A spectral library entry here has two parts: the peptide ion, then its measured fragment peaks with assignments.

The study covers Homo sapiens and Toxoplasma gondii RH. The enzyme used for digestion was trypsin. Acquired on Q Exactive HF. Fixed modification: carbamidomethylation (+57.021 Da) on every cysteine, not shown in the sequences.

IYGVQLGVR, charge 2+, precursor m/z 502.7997
110.072 5
120.081 11
129.103 9
130.087 4
136.076 10 imm(Y)
143.118 4
147.113 8
169.134 6
171.113 6
175.120 15 y1
197.129 6
215.139 4
226.119 8
226.156 4
243.134 7
244.166 7
249.161 6 a2
252.110 4
260.197 9
284.141 4
311.172 6
333.190 4
347.226 4
352.200 4
360.206 7
369.225 12
373.189 9
411.245 5
424.255 4
457.227 7
466.889 5
468.869 8
475.244 11
482.309 11
484.261 42
486.879 31
492.283 6
526.271 7
531.352 8
535.242 4
572.352 12 y5
602.338 8
613.303 15
621.346 5
630.394 33
644.438 11
646.332 19
648.323 5
662.391 4
671.417 4 y6
700.386 9
709.440 59
718.397 76
728.444 100 y7
731.420 25 b7
741.425 11
758.443 38
776.388 11
808.505 39
830.490 16 b8
855.436 7
858.484 10
891.505 49 y8
905.540 19
Match probability: 90%

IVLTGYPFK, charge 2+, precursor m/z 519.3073
110.072 12
120.081 19 imm(F)
129.103 9 y1-H2O
136.076 10 imm(Y)
143.118 6
147.113 7 y1
159.083 9
175.119 16
185.165 30 a2
195.089 6
213.160 13 b2
215.139 10
217.134 7
232.141 18
244.166 6
245.128 8
285.135 6
294.183 11 y2
299.064 6
304.161 7
327.130 7
391.235 81 y3
418.206 10
444.220 18
494.236 12
504.281 6
507.771 17
510.206 10
531.285 19
537.284 6
554.298 11 y4
565.286 18
570.296 7
573.325 10
576.286 7
601.322 14
607.319 15
611.320 20 y5
613.811 17
621.331 7
636.308 7
638.312 11
640.345 6
645.382 11
657.258 11
694.362 9 y6-H2O
712.368 50 y6
715.414 10
723.374 7
729.284 11
736.368 12
745.359 6
770.381 51
784.384 10
787.417 29
795.388 9
817.436 8
825.453 100 y7
857.483 15
869.439 31
897.402 29
907.469 24
914.504 58
924.522 23 y8
Match probability: 99%

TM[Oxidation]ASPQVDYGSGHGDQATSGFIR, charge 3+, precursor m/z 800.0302
175.119 4 y1
226.119 4 internal PQ
249.091 6 b2
320.128 5 b3
440.215 6 b5-CH4SO
460.254 7
531.290 4
566.783 6
594.791 5 y11²⁺
601.296 4
645.312 4
668.344 11
678.322 10
695.334 7 y14²⁺
734.366 7
735.371 8
751.404 6 y7
767.368 11
770.347 4
776.863 25 y15²⁺
782.398 15
790.407 28
825.395 5
834.374 17 y16²⁺
861.451 8 y8-H2O
865.399 12
879.468 18 y8
883.912 23 y17²⁺
887.443 5
895.472 10
898.441 5
904.425 6
913.431 4
924.439 9
929.457 8
939.427 19 y18-NH3²⁺
941.433 9
949.441 8
955.519 23
964.467 5
968.439 6
978.446 21
981.482 4
987.460 18 y19-H2O²⁺
996.466 100 y19²⁺
1008.483 6
1013.453 7
1035.495 12
1040.478 16
1051.520 45 y10
1056.512 42
1066.529 6
1076.004 12
1080.513 5
1132.554 15
1143.593 26
1168.592 25
1188.579 13 y11
1240.616 22
1245.594 13 y12
1355.649 27
1389.652 34 y14
1552.721 23 y15
1667.735 32 y16
Match probability: 99%

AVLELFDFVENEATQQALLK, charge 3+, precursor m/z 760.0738
120.081 12 imm(F)
129.102 6 y1-H2O
130.087 4 y1-NH3
136.076 3
143.118 10 a2
147.113 6 y1
157.134 3
171.113 9 b2
175.119 9
185.129 5
197.129 3
198.087 3
199.181 4
201.123 4
211.144 6
212.103 4
215.139 6
216.099 8
229.118 3
232.076 4
233.132 5
235.108 4
239.266 4
243.134 16
244.093 6
244.165 20
251.102 6
254.150 20
260.198 9 y2
261.126 5
263.102 6
284.197 10 b3
305.901 5
312.179 12
315.166 10
343.160 7 internal VEN
353.217 14
356.216 7 internal LEL
359.193 7
373.283 10 y3
376.192 11
387.267 9
390.207 8
413.242 23 b4
444.319 9 y4
446.182 9
450.726 16
486.251 11
521.274 19
526.324 12 b5
531.261 10
700.431 37 y6
801.479 70 y7
812.437 64
829.414 33
831.398 46
872.518 100 y8
900.438 34
925.510 52
935.492 32 b8
1001.565 36 y9
1073.656 93
1168.611 70
1267.684 91
Match probability: 99%

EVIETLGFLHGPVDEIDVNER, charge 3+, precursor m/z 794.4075
187.145 1
201.124 2 a2
229.118 1 b2
257.125 4
343.198 2
351.204 2
452.254 1
517.275 3 y4
531.298 1
534.340 1
549.305 15
570.289 1
608.859 4
632.300 2 y5
683.376 1
690.332 9 y12²⁺
700.293 2
724.396 1 b7-H2O
729.355 1
745.385 3 y6
746.865 2
760.514 1
798.407 1
825.408 1
848.922 6 y15²⁺
874.428 5 y7
905.456 5 y16²⁺
918.572 1
955.986 8 y17²⁺
958.602 2
989.456 3 y8
995.508 2
1005.620 1
1011.506 4 y18-H2O²⁺
1020.508 9 y18²⁺
1062.628 4
1075.485 3
1077.051 7 y19²⁺
1119.657 14
1185.574 17 y10
1216.708 100
1242.596 38 y11
1379.658 13 y12
Match probability: 99%